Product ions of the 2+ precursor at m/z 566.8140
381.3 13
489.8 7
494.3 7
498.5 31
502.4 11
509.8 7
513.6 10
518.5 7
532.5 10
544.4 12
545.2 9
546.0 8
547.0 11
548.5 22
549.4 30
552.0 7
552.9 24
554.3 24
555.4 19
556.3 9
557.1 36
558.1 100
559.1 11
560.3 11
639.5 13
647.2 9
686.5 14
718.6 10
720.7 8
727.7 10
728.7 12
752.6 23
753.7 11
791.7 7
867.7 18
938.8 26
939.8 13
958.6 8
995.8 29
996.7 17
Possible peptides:
- HGADLHTLLR [0.99]
Formula: C49H81N17O14
Theoretical neutral mass: 1131.6149 Da
Precursor error: -1.3 ppm
Bond coverage: 7 of 9
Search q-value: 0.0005
Source protein: ATP synthase subunit alpha (atp1, F2YIA2)
Protein positions: 5-14
Taxon: Selaginella moellendorffii
Measured neutral mass: 1131.613 Da
Order not fixed by the main ion series: T7-L9
Identified fragments:
- y4, 502.4
- y5, 639.5
- y6, 752.6
- y7, 867.7
- y8, 938.8
- y9, 995.8
- y9++, 498.5
- b4, 381.3
- b5, 494.3
- b9, 958.6
- precursor-H2O++, 558.1
- y6 isotope, 753.7
- y8 isotope, 939.8
- y9 isotope, 996.7

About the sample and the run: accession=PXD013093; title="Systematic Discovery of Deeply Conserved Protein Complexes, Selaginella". The sample was sourced from Selaginella moellendorffii. Sample details: run type: fraction series; material: green tissue; extract: native protein extract, size exclusion chromatography; fraction: SEC fraction 04. The proteins had been digested by trypsin. Recorded on Orbitrap Fusion Lumos. MS2 resolution: low (0.5 m/z tolerance).